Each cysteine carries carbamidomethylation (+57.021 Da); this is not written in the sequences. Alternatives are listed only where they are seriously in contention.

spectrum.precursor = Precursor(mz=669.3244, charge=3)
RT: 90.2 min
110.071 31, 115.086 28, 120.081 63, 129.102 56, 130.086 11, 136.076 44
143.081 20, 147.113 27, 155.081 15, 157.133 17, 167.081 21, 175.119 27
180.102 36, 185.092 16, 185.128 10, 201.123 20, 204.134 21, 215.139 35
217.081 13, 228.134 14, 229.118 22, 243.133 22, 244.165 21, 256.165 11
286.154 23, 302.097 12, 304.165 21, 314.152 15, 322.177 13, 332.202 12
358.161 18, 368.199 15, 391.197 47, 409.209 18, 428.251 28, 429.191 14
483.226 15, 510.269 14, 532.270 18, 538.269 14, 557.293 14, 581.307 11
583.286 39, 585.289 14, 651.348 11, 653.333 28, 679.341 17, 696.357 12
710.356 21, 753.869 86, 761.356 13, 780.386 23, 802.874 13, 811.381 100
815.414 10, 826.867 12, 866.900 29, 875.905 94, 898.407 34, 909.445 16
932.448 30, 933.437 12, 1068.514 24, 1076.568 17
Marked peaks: 175.119 y(1), 581.307 y(9)++, 653.333 y(11)++, 710.356 y(12)++, 753.869 y(13)++, 811.381 y(14)++, 875.905 y(15)++, 932.448 y(16)++, 143.081 b(2), 256.165 b(3), 815.414 y(6)-NH3, 802.874 y(14)-NH3++, 866.900 y(15)-H2O++, 115.086 a(2), 358.161 LED internal
Proposed peptide: AALEDSNGSSELQEIMRR (0.90)
Monoisotopic mass: 2004.9535 Da; Matched intensity: 33%; Cleavages seen: 8 of 17; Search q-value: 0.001; Species: Mus musculus; Neutral mass: 2004.951 Da; Order not shown by the fragments: G8-S9, S10-R17

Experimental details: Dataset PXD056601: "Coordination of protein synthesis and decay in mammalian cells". Sample source (organism): Mus musculus. The enzyme used for digestion was trypsin. Instrument = Orbitrap Exploris 480; fragmentation = HCD.